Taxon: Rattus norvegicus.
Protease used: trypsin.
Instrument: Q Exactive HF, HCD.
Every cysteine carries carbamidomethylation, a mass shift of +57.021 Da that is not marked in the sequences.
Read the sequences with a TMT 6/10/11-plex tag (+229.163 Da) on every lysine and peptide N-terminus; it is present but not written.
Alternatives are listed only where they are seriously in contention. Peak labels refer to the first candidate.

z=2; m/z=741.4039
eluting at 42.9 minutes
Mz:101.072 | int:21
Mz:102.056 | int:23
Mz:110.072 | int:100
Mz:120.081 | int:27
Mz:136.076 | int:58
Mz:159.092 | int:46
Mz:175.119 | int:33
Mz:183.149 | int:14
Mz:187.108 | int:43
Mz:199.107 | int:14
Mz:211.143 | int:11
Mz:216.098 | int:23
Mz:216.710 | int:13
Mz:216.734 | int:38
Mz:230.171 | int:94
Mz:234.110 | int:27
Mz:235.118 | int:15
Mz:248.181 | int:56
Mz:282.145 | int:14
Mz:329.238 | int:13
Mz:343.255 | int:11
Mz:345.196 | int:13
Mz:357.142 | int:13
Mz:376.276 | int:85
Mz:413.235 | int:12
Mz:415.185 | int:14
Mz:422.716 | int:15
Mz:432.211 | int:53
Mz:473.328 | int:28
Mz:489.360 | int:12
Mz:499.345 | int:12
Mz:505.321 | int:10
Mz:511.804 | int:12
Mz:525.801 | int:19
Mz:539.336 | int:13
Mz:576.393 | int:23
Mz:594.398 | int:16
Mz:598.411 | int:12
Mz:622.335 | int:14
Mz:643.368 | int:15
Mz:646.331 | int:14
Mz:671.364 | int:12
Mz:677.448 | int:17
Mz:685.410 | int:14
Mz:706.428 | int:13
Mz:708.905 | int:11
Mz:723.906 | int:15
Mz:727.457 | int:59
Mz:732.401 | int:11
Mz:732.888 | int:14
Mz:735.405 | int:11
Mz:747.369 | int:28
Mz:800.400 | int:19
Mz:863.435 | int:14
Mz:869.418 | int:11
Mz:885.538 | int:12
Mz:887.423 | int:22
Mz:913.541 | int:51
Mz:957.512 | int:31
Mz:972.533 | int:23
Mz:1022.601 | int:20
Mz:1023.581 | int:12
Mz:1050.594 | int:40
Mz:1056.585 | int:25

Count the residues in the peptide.
Residue count: 11.

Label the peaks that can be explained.
234.110 [y2+ +TN]; 432.211 [y4+ +PT]; 329.238 [b1+ +V]; 499.345 [b3+ +GL]; 598.411 [b4+ +V]; 727.457 [b5+ +E]; 913.541 [b6+ +W]; 1050.594 [b7+ +H]; 525.801 [b7++]; 216.098 [y2-H2O+]; 415.185 [y4-NH3+]; 885.538 [a6+]; 1022.601 [a7+]; 732.401 [precursor-H2O++]; 732.888 [precursor-NH3++]; 102.056 [immonium E]; 110.072 [immonium H]; 159.092 [immonium W]; 230.171 [tag ion]

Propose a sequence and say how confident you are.
VGLVEWHPTTN
Posterior probability: 0.99
Also possible: none close

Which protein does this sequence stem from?
Coronin (Coro2b, F1LMV9), residues 140 to 150.